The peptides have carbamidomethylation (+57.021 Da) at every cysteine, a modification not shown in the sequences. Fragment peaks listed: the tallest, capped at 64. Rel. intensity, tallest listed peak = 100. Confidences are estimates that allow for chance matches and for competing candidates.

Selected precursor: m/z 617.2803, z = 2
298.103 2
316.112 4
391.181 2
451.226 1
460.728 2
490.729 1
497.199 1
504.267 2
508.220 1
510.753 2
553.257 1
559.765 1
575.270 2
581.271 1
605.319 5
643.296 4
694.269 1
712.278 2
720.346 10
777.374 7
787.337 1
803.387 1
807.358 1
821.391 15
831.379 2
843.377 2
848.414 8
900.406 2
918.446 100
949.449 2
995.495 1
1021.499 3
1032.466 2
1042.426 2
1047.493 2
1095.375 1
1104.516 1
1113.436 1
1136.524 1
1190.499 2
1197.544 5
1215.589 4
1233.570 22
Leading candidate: EGQ[Deamidated]PTDTLDEK [99%]
Modifications: deamidation on Q3
Molecular formula: C50H80N12O24
Share of listed intensity explained: 64%
Stretches of unproven order: D9-K11
What each peak is: 918.446 y8, 821.391 y7, 720.346 y6, 605.319 y5, 643.296 int(PTDTLD), 316.112 b3, 1047.493 y9, 504.267 y4, 391.181 y3, 298.103 b3-18, 843.377 b8, 712.278 b7-18, 1104.516 y10, 803.387 y7-18

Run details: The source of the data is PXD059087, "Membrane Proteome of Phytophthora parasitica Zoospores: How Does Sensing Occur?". Species: Phytophthora nicotianae. The protease used was trypsin. The instrument was timsTOF Pro.